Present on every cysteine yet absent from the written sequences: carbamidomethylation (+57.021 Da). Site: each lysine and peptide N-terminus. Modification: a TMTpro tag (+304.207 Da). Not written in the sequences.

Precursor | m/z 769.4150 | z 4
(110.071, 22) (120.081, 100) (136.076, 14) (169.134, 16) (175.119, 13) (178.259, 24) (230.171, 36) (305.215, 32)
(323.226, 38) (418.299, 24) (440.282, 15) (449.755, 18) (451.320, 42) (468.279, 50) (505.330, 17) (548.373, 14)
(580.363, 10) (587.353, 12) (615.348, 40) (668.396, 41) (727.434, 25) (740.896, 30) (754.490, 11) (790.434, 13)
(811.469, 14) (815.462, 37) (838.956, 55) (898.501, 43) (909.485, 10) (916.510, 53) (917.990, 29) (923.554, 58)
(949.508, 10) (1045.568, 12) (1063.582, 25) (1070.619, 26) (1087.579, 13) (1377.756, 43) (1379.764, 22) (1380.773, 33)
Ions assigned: 175.119: y1, 754.490: y3, 418.299: b1, 505.330: b2, 668.396: b3, 815.462: b4, 916.510: b5, 1063.582: b6, 898.501: b5-H2O, 1045.568: b6-H2O, 120.081: F immonium, 136.076: Y immonium, 305.215: intact tag
Top hit: ISYFTFIGTPVQATNM[+15.9949]NDFKR
Match probability: 0.90
Chemical formula: C128[13C]14H218N30[15N]4O39S | Error: +3.8 ppm | Share of listed intensity explained: 37% | Bond coverage: 8 of 20 | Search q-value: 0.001 | Protein: Thioredoxin-like protein 1 (Txnl1, Q8CDN6) | Position in protein: 260-280 | Order not fixed by the main ion series: I7-D18, F19-K20
Likely also present: YFPVFEK (2+, m/z 769.45): 451.320: y1, 580.363: y2, 615.348: b2, 727.434: y3, 811.469: b4, 923.554: y5, 1070.619: y6, 1087.579: b6

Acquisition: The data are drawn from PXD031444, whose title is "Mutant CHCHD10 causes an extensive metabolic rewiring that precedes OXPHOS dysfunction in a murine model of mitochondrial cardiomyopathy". This one is from Mus musculus. Sample conditions: material: heart. Proteins were digested with trypsin. Spectra were recorded on Orbitrap Fusion Lumos using HCD fragmentation.